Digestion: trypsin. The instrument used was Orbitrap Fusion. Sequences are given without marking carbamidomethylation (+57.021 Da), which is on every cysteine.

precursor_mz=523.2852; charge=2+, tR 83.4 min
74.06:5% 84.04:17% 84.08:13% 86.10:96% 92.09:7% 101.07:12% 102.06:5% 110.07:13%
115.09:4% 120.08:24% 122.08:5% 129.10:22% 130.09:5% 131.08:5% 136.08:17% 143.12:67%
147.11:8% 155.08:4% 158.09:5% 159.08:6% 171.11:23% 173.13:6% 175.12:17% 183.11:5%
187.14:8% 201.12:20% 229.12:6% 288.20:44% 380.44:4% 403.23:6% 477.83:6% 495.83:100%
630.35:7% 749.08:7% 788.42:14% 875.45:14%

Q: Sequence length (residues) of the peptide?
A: Residues: 10.

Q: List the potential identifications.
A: GLSSANLDIR
Confidence in the match: almost certain
Other candidates: none

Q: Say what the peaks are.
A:
175.12 → y1 +R
288.20 → y2 +I
403.23 → y3 +D
630.35 → y5 +NL
788.42 → y7 +SA
875.45 → y8 +S
171.11 → b2 +GL
158.09 → y1-NH3
143.12 → a2
131.08 → int SA-CO
159.08 → int SA
173.13 → int LS-CO
183.11 → int LS-H2O
201.12 → int LS
229.12 → int LD
86.10 → imm L/I

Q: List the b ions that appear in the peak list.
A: b2.

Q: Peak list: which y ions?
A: y1, y2, y3, y5, y7 and y8.

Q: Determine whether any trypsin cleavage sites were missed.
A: No.